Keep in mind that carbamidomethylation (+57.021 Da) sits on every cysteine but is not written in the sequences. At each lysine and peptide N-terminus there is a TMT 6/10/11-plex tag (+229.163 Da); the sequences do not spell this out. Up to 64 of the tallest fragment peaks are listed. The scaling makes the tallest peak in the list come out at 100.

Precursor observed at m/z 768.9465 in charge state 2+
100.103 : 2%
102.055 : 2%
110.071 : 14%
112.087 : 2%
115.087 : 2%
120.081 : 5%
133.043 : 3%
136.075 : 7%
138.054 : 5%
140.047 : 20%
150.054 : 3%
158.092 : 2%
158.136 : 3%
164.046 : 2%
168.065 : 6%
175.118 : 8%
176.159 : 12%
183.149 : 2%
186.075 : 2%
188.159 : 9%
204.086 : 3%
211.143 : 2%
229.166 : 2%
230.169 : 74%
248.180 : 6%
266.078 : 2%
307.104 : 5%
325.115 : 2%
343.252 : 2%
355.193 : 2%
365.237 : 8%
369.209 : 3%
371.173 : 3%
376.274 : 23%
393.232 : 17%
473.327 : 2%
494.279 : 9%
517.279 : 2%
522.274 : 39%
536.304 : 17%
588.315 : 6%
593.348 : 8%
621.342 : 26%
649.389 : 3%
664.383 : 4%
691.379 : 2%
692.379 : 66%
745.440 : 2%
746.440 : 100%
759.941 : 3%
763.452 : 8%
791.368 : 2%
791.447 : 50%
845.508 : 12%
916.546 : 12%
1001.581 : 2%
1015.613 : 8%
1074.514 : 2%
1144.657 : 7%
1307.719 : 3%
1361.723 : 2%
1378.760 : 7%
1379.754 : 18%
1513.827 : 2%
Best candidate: YEVAVPLCK, probability 0.99
Modifications: only the fixed ones
Molecular formula: C65[13C]8H119N13[15N]2O18S
Calculated monoisotopic mass: 1535.8787 Da
Mass error: -0.2 ppm
Explained intensity: 75%
Cleavages seen: 8 of 8
Protein match: Kinesin light chain (NEMVEDRAFT_v1g164652, A7RZV0)
Position in protein: 212-220
Observed mass: 1535.878 Da
Order taken from the database: none
Assigned peaks: immonium E (102.055) | immonium C(cam) (133.043) | immonium Y (136.075) | int(PL-CO) (183.149) | int(PL) (211.143) | whole tag (230.169) | a1 (365.237) | int(PLC) (371.173) | y1 (376.274) | b1 (393.232) | a2 (494.279) | b2 (522.274) | y2 (536.304) | a3 (593.348) | b3 (621.342) | y3 (649.389) | a4 (664.383) | b4 (692.379) | y4 (746.440) | precursor-H2O(2+) (759.941) | a5 (763.452) | b5 (791.447) | y5 (845.508) | y6 (916.546) | b7 (1001.581) | y7 (1015.613) | y8 (1144.657)

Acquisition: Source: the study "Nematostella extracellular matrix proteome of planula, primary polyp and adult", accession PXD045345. Species: Nematostella vectensis. The sample: material: decellularized mesoglea (extracellular matrix). The peptides come from proteins digested with trypsin. Spectra were acquired on Q Exactive.